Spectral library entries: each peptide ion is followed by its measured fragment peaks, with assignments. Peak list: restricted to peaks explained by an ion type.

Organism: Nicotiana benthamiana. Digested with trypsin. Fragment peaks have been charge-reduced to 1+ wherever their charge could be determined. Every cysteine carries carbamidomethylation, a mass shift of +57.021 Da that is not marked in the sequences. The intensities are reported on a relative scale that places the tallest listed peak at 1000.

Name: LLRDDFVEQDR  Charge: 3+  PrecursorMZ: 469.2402
101.071 Th / 26 immonium Q
102.055 Th / 66 immonium E
112.087 Th / 20 immonium R-NH3
120.081 Th / 264 immonium F
158.092 Th / 34 y1-NH3
175.119 Th / 283 y1
199.181 Th / 48 a2
201.123 Th / 44 int(VE-CO)
229.118 Th / 23 int(VE)
273.119 Th / 33 y2-NH3
290.146 Th / 80 y2
387.162 Th / 22 int(RDD)
400.194 Th / 23 y3-H2O
401.178 Th / 74 y3-NH3
418.205 Th / 347 y3
498.304 Th / 21 b4
500.246 Th / 48 int(LRDD)
529.237 Th / 194 y4-H2O
530.221 Th / 21 y4-NH3
547.247 Th / 1000 y4
595.321 Th / 22 b5-H2O
613.331 Th / 680 b5
646.316 Th / 150 y5
732.404 Th / 363 a6
760.399 Th / 863 b6
793.385 Th / 16 y6
831.473 Th / 116 a7
859.468 Th / 125 b7
988.510 Th / 16 b8
1179.540 Th / 57 y9
1292.623 Th / 170 y10
How sure: 99%

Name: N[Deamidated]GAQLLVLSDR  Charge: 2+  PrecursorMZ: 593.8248
101.071 Th / 116 immonium Q
129.066 Th / 29 int(GA)
145.061 Th / 43 a2
173.056 Th / 190 b2
175.119 Th / 272 y1
200.103 Th / 142 int(AQ)
216.098 Th / 69 a3
226.082 Th / 81 b3-H2O
242.150 Th / 39 int(QL)
244.093 Th / 162 b3
257.124 Th / 35 int(GAQ)
290.146 Th / 34 y2
313.187 Th / 34 int(AQL)
354.141 Th / 40 b4-H2O
355.125 Th / 75 b4-NH3
372.151 Th / 217 b4
377.178 Th / 230 y3
457.240 Th / 44 a5
467.224 Th / 34 b5-H2O
468.209 Th / 115 b5-NH3
473.236 Th / 31 y4-NH3
485.236 Th / 164 b5
490.262 Th / 478 y4
570.323 Th / 32 a6
589.331 Th / 781 y5
598.320 Th / 89 b6
697.388 Th / 28 b7
702.415 Th / 1000 y6
815.499 Th / 678 y7
925.546 Th / 82 y8-H2O
926.531 Th / 75 y8-NH3
943.557 Th / 171 y8
1071.618 Th / 28 y10
How sure: 99%